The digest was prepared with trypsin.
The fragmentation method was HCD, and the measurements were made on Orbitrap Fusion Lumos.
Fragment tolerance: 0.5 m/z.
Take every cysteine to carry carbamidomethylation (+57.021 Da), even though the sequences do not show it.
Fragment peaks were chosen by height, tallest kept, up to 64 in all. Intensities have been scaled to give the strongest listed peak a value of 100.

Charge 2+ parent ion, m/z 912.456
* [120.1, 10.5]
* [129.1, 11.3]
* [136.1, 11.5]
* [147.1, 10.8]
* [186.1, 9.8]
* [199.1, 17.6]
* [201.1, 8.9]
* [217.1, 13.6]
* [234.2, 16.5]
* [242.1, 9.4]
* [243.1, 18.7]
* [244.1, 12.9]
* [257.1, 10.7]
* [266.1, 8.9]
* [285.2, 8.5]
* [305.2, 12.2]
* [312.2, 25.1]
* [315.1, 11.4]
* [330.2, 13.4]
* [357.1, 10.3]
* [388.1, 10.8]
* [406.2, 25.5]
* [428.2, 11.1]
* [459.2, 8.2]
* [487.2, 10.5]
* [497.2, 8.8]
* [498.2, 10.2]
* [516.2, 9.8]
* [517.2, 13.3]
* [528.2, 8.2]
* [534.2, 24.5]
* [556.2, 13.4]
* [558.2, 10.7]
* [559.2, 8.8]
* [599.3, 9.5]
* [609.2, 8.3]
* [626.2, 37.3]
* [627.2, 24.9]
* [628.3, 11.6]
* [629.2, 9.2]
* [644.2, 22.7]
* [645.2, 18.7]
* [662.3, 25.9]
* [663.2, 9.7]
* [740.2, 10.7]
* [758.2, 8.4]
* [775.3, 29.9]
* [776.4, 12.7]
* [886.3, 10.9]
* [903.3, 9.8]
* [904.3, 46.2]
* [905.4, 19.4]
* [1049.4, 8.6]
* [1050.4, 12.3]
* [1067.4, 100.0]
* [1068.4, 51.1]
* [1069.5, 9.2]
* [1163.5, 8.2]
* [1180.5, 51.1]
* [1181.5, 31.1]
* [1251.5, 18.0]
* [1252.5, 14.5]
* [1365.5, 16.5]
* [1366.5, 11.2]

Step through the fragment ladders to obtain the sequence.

Precursor m/z 912.456 at 2+ works out to 1822.897 Da neutral mass.

Series: y; read from: C-terminus; start: water plus a proton (19.018):
y1 147.1: +128.1 = K/Q
y2 234.2: +87.1 = S
y3 305.2: +71.0 = A
y4 406.2: +101.0 = T
y5 534.2: +128.0 = K/Q
y6 662.3: +128.1 = K/Q
y7 775.3: +113.0 = L/I
y8 904.3: +129.0 = E
y9 1067.4: +163.1 = Y
y10 1180.5: +113.1 = L/I
y11 1251.5: +71.0 = A
y12 1365.5: +114.0 = N
Final y -> MH+: 458.4 = an unassigned stretch

b series (read from the N-terminus; start 1.007, a proton):
b(n) 330.2: +329.2 = an unassigned stretch
b(n) 459.2: +129.0 = E
b(n) 644.2: +185.0 = perhaps A + N, or G + K/Q (order unknown)
b(n) 1049.4: +405.2 = an unassigned stretch

Putting the steps together: [329.2]ENALYEL(K/Q)(K/Q)TAS(K/Q). This is not a full sequence. Read L as L or I.

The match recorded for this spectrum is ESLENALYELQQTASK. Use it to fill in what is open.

329.2 Da is ESL, whose residues add up to 329.159.
Total: 1822.895 Da calculated, 1822.897 Da from the precursor.

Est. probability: 99%
Fragment matches:
1067.4: y9
1068.4: y9 isotope
1180.5: y10
904.3: y8
626.2: b6-H2O or y11²⁺
1181.5: y10 isotope
775.3: y7
662.3: y6
406.2: y4
534.2: y5
644.2: b6
905.4: y8 isotope
1251.5: y11
199.1: b2-H2O
1365.5: y12
234.2: y2
1252.5: y11 isotope
217.1: b2 or y2-NH3
330.2: b3
556.2: b5-NH3
517.2: y5-NH3
776.4: y7 isotope
1050.4: y9-NH3
305.2: y3
136.1: immonium Y
1366.5: y12 isotope
886.3: y8-H2O
147.1: y1
388.1: y4-H2O
663.2: y6 isotope
1049.4: b9
459.2: b4
1163.5: y10-NH3